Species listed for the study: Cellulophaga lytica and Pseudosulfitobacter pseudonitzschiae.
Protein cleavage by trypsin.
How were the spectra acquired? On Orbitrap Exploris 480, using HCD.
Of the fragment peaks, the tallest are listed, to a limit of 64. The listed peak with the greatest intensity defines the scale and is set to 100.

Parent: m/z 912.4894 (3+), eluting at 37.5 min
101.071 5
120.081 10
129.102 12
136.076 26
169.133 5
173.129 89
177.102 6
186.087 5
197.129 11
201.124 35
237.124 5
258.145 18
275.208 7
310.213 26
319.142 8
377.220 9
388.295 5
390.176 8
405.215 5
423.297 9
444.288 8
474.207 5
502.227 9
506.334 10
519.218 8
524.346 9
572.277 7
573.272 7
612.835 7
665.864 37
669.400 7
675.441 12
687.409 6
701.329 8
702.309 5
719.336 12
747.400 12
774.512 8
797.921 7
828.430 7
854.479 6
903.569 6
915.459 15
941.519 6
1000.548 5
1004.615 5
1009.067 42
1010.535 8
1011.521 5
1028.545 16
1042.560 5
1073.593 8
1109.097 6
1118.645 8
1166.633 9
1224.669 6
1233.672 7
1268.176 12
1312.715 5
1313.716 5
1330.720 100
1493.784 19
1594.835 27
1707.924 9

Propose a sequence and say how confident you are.
  TVGFNAEPVLITYPDNTEVSSIIKK (confident, 99%)

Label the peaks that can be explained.
  120.081 immonium F
  129.102 y1-H2O
  136.076 immonium Y
  169.133 int(PV-CO)
  173.129 a2
  186.087 int(NA)
  197.129 int(PV)
  201.124 b2
  258.145 b3
  275.208 y2
  310.213 int(PVL)
  319.142 int(GFN)
  377.220 a4
  388.295 y3
  390.176 int(GFNA)
  405.215 b4
  423.297 int(PVLI)
  502.227 b5-NH3
  524.346 int(PVLIT)
  572.277 b6-H2O
  573.272 b6-NH3
  665.864 y12 2+
  675.441 y6
  687.409 int(PVLITY)
  701.329 b7-H2O
  702.309 b7-NH3
  719.336 b7
  747.400 y13 2+
  774.512 y7
  797.921 y14 2+
  915.459 b9
  1000.548 y18-NH3 2+
  1009.067 y18 2+
  1010.535 b10-H2O
  1011.521 b10-NH3
  1028.545 b10
  1073.593 y19 2+
  1109.097 y20 2+
  1118.645 y10
  1224.669 b12-H2O
  1233.672 y11
  1268.176 y23 2+
  1312.715 y12-H2O
  1313.716 y12-H2O isotope
  1330.720 y12
  1493.784 y13
  1594.835 y14
  1707.924 y15

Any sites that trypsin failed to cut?
Yes; the enzyme missed 1, after K24.

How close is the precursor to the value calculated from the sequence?
With a calculated m/z of 912.4882, the error comes to +1.3 ppm.

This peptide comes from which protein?
Uncharacterized conserved protein UCP033563 (Celly_3278, F0RF78, Cellulophaga lytica), residues 138 to 162.